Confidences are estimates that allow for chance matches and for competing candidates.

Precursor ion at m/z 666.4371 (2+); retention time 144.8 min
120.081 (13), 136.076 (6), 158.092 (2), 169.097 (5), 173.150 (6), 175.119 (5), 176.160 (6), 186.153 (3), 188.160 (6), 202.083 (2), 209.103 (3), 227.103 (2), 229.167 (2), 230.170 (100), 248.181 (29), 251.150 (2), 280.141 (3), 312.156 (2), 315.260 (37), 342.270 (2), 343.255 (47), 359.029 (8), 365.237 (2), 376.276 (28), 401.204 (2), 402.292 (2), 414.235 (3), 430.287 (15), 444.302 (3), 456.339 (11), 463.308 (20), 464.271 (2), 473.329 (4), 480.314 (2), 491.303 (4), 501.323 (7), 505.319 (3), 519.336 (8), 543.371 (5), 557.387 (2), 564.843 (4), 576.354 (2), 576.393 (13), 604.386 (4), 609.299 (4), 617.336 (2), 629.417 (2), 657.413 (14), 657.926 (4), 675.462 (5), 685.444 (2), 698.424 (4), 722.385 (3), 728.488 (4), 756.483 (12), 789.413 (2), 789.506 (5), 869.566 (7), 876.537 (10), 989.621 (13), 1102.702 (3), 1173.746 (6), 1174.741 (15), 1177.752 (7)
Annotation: 376.276 is y_1 | 463.308 is y_2 | 576.393 is y_3 | 675.462 is y_4 | 789.506 is y_5 | 876.537 is y_6 | 989.621 is y_7 | 343.255 is b_1 | 456.339 is b_2 | 543.371 is b_3 | 657.413 is b_4 | 756.483 is b_5 | 869.566 is b_6 | 315.260 is a_1 | 629.417 is a_4 | 728.488 is a_5 | 657.926 is parent-NH3++ | 202.083 is int. SN | 414.235 is int. LSNV | 230.170 is cleaved tag
Proposed peptides:
- [+229.1629]-ILSNVISK[+229.1629] | almost certain, 99%
Modifications: a TMT 6/10/11-plex tag on the N-terminus and a TMT 6/10/11-plex tag on K8; Intensity explained: 61%; Bond coverage: 7 of 7; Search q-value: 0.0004; Protein match: C-myc promoter-binding protein (DENND4A, Q7Z401); Observed mass: 1330.860 Da; Residues whose order the peaks leave open: none

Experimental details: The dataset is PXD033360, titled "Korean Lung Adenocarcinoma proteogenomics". Organism of origin: Homo sapiens. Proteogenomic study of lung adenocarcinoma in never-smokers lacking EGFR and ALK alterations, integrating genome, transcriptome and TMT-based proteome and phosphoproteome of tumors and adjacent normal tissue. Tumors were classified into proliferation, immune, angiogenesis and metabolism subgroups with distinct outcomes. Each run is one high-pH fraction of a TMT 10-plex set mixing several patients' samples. The enzyme used for digestion was trypsin. These are HCD spectra acquired on Q Exactive.